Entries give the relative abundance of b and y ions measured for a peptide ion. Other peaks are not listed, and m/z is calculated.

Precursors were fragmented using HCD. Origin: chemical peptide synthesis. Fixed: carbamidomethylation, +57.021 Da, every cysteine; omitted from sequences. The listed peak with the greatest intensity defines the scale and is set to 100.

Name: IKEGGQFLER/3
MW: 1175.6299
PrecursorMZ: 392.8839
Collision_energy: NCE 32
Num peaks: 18
175.119 62 y1
209.126 3 y3²⁺
242.186 7 b2
243.140 5 b5²⁺
282.661 2 y4²⁺
304.162 72 y2
371.229 5 b3
417.246 100 y3
428.250 1 b4
485.272 2 b5
532.280 9 y9²⁺
564.314 64 y4
613.330 8 b6
692.373 1 y5
749.394 3 y6
760.399 2 b7
806.416 20 y7
935.458 18 y8

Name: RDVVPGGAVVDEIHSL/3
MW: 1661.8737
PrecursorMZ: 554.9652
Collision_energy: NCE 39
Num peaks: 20
110.071 59 immonium H
132.102 3 y1
219.134 3 y2
235.640 1 b4²⁺
272.135 8 b2
284.166 3 b5²⁺
312.677 8 b6²⁺
341.188 6 b7²⁺
356.193 56 y3
371.204 15 b3
469.277 8 y4
470.272 55 b4
598.320 6 y5
624.346 7 b6
681.368 65 b7
713.346 21 y6
752.405 100 b8
812.415 14 y7
851.473 18 b9
911.483 2 y8

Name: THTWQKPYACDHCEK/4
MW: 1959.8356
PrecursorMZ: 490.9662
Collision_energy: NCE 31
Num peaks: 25
147.113 19 y1
239.114 65 b2
287.126 8 y4²⁺
340.162 19 b3
393.823 35 y9³⁺
424.655 4 y6²⁺
436.186 17 y3
460.173 10 y7²⁺
509.226 6 b12³⁺
526.241 8 b4
541.234 4 y12³⁺
541.705 23 y8²⁺
573.245 15 y4
574.917 12 y13³⁺
590.232 100 y9²⁺
605.584 8 b14³⁺
654.299 25 b5
688.272 6 y5
718.308 6 y11²⁺
782.394 4 b6
811.348 4 y12²⁺
848.303 8 y6
919.340 23 y7
1082.403 10 y8
1179.456 6 y9

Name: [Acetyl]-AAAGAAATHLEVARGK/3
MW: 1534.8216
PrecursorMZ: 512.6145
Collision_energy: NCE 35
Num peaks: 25
147.113 2 y1
185.092 76 b2
204.134 1 y2
256.129 24 b3
313.151 18 b4
360.235 4 y3
384.188 5 b5
386.737 1 y7²⁺
431.272 8 y4
455.267 27 y8²⁺
505.791 18 y9²⁺
526.262 2 b7
530.341 12 y5
541.309 21 y10²⁺
576.828 38 y11²⁺
612.346 25 y12²⁺
640.857 100 y13²⁺
659.383 36 y6
676.376 38 y14²⁺
711.894 8 y15²⁺
772.468 37 y7
909.526 22 y8
1010.574 15 y9
1081.611 6 y10
1152.648 3 y11

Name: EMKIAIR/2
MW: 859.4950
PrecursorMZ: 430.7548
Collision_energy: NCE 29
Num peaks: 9
175.119 31 y1
261.090 2 b2
288.203 12 y2
300.713 22 y5²⁺
359.240 100 y3
366.233 12 y6²⁺
472.324 99 y4
600.419 57 y5
731.460 3 y6

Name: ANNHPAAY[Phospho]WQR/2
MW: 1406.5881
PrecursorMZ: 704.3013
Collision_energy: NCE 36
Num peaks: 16
175.119 10 y1
186.087 8 b2
300.130 4 b3
303.178 3 y2
437.189 9 b4
486.210 10 y7²⁺
489.257 3 y3
554.740 3 y8²⁺
605.279 2 b6
676.316 1 b7
732.286 4 y4
803.324 10 y5
874.361 17 y6
919.346 2 b8
971.414 100 y7
1108.472 2 y8

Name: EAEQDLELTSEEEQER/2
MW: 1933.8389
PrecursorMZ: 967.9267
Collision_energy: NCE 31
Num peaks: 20
175.119 19 y1
201.087 16 b2
304.162 7 y2
330.130 12 b3
432.220 13 y3
458.188 5 b4
561.263 15 y4
573.215 11 b5
686.299 9 b6
690.305 23 y5
815.342 6 b7
819.348 17 y6
906.380 66 y7
928.426 3 b8
1007.428 100 y8
1120.512 83 y9
1249.554 71 y10
1362.638 33 y11
1477.665 24 y12
1605.724 7 y13

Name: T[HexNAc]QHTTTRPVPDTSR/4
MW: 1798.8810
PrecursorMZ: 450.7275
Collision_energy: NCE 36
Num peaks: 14
175.119 18 y1
262.151 5 y2
288.143 6 y5²⁺
363.199 56 y3
456.572 30 y12³⁺
478.226 7 y4
514.778 6 y9²⁺
515.252 5 b7²⁺
565.302 29 y10²⁺
575.278 25 y5
615.826 86 y11²⁺
684.355 100 y12²⁺
748.384 2 y13²⁺
771.400 25 y7

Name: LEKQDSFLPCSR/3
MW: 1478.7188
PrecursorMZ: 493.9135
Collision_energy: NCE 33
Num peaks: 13
175.119 3 y1
243.134 3 b2
260.121 24 y4²⁺
262.151 3 y2
316.663 2 y5²⁺
422.182 11 y3
519.234 100 y4
614.314 2 b5
632.318 9 y5
701.346 4 b6
779.387 3 y6
848.415 9 b7
866.419 1 y7

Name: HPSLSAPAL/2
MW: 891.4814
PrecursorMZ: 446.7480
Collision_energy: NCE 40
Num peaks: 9
132.102 39 y1
203.139 6 y2
235.119 100 b2
300.192 14 y3
322.151 3 b3
435.235 4 b4
522.267 11 b5
593.304 44 b6
761.394 2 b8

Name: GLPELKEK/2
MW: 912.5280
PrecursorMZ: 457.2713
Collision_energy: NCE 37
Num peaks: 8
147.113 18 y1
171.113 20 b2
276.155 30 y2
372.219 100 y6²⁺
404.250 32 y3
517.334 61 y4
646.377 58 y5
743.430 52 y6

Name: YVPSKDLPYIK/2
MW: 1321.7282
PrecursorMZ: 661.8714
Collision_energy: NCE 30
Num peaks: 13
147.113 8 y1
260.197 3 y2
263.139 8 b2
438.763 3 y7²⁺
482.279 6 y8²⁺
520.313 9 y4
530.805 100 y9²⁺
580.340 2 y10²⁺
633.397 6 y5
748.424 5 y6
876.519 5 y7
963.551 7 y8
1060.604 36 y9